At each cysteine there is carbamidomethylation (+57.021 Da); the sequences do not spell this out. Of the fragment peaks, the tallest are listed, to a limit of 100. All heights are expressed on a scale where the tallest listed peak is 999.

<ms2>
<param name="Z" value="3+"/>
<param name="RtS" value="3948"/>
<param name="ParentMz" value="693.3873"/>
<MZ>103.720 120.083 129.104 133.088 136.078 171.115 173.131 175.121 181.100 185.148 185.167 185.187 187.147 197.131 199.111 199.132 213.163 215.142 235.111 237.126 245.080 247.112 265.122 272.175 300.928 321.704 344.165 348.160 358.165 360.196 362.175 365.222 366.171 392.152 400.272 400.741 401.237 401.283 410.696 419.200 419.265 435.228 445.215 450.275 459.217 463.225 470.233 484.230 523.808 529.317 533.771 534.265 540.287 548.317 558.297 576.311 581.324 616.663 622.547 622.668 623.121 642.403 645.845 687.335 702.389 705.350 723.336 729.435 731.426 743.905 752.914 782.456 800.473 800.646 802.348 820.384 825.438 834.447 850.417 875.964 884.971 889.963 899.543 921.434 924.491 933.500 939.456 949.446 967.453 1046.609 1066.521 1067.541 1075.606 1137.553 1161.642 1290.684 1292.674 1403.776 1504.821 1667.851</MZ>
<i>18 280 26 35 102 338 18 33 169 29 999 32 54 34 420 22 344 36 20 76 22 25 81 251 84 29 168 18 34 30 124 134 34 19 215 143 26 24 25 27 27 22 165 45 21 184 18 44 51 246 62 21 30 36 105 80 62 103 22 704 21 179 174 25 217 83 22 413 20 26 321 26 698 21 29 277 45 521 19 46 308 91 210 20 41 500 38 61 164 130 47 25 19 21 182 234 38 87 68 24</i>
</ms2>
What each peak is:
| m/z | ion |
|---|---|
| 120.083 | imm(F) |
| 136.078 | imm(Y) |
| 171.115 | internal-VA |
| 175.121 | y1 |
| 181.100 | internal-PT-H2O |
| 185.167 | a2 |
| 187.147 | internal-TI-CO |
| 197.131 | internal-VP |
| 199.111 | internal-PT |
| 213.163 | b2 |
| 215.142 | internal-TI |
| 237.126 | internal-TY-CO |
| 245.080 | internal-ED |
| 247.112 | internal-TY-H2O |
| 265.122 | internal-TY |
| 272.175 | y2 |
| 321.704 | y5^2 |
| 344.165 | internal-PTY-H2O |
| 348.160 | internal-TYT-H2O |
| 358.165 | internal-IED |
| 362.175 | internal-PTY |
| 365.222 | y6^2 |
| 366.171 | internal-TYT |
| 392.152 | internal-EDF |
| 400.272 | y3 |
| 400.741 | y7^2 |
| 450.275 | y8^2 |
| 459.217 | internal-TIED |
| 463.225 | internal-PTYT |
| 523.808 | y9^2 |
| 529.317 | y4 |
| 576.311 | internal-PTYTI |
| 581.324 | y10^2 |
| 622.668 | y16^3 |
| 642.403 | y5 |
| 645.845 | y11^2 |
| 702.389 | y12^2 |
| 705.350 | internal-PTYTIE |
| 729.435 | y6 |
| 743.905 | y13-H2O^2 |
| 752.914 | y13^2 |
| 782.456 | y7-H2O |
| 800.473 | y7 |
| 825.438 | y14-H2O^2 |
| 834.447 | y14^2 |
| 875.964 | y15-H2O^2 |
| 884.971 | y15^2 |
| 899.543 | y8 |
| 924.491 | y16-H2O^2 |
| 933.500 | y16^2 |
| 1046.609 | y9 |
| 1161.642 | y10 |
| 1290.684 | y11 |
| 1403.776 | y12 |
| 1504.821 | y13 |
Rank 1: LVPTYTIEDFVASLEKPR
Match confidence: confident, 99%
Also possible: none
Chemical formula: C96H152N22O29 | Calculated mass: 2077.1096 Da | Mass error: +14.7 ppm | Intensity explained: 83% | Backbone bonds with an ion: 16 of 17 | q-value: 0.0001 | Neutral mass: 2077.140 Da | Order not fixed by the main ion series: L1-V2

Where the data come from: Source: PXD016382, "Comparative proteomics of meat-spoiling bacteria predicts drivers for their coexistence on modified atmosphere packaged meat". Recorded for this sample: material: bacterial cells; medium: meat simulation medium; time: exponential growth phase. The proteins were cleaved with trypsin. Spectra were recorded on Q Exactive HF-X using HCD fragmentation.